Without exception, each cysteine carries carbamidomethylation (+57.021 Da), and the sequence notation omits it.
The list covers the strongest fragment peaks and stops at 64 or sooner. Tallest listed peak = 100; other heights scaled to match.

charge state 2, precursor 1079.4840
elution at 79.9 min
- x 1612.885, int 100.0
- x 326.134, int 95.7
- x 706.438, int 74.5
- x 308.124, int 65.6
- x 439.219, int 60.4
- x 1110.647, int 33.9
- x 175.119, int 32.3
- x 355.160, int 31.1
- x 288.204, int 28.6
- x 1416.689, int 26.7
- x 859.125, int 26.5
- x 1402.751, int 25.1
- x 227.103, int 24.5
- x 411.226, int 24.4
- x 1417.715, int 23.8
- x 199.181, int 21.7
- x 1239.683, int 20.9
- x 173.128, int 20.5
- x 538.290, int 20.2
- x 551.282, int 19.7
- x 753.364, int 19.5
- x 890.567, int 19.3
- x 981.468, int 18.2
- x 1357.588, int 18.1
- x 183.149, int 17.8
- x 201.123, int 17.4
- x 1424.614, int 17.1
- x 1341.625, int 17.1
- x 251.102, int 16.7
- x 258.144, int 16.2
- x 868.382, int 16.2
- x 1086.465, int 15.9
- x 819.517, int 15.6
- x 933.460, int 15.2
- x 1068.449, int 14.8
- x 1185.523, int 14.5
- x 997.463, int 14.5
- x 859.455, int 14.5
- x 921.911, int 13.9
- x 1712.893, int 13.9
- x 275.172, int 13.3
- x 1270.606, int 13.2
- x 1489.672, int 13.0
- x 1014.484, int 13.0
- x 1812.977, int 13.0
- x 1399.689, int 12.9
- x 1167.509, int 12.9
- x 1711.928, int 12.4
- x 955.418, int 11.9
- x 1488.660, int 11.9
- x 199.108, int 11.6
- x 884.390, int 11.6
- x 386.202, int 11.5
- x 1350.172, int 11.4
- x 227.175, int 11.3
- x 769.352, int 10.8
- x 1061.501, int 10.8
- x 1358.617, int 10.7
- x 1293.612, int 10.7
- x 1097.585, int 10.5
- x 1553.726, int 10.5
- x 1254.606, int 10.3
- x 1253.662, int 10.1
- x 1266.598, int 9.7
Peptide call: SLDPEQM(+15.99)SCILDAMFEQK
Match confidence: probable
Mods: oxidation on M7; Elemental formula: C90H144N22O33S3; Calculated monoisotopic mass: 2156.9428 Da; Explained intensity: 16%; Cleavages seen: 10 of 17; Source protein: Cyclic nucleotide-binding domain-containing protein (DPMN_118652, A0A9D4GKH2); Position in protein: 126-143; Neutral mass: 2156.953 Da; Stretches of unproven order: S1-L2, P4-Q6, C9-I10, A13-M14, F15-E16, Q17-K18
What each peak is: a2 173.128, b2 201.123, y2-NH3 258.144, y2 275.172, y3-H2O 386.202, y4 551.282, y6 753.364, y7 868.382, y15++ 921.911, y8 981.468, y10 1254.606, y11 1341.625, y12 1488.660, y12 M+1 1489.672

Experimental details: The sample analysed here came from Dreissena polymorpha. Protease used: trypsin. Mass spectrometer: Q Exactive.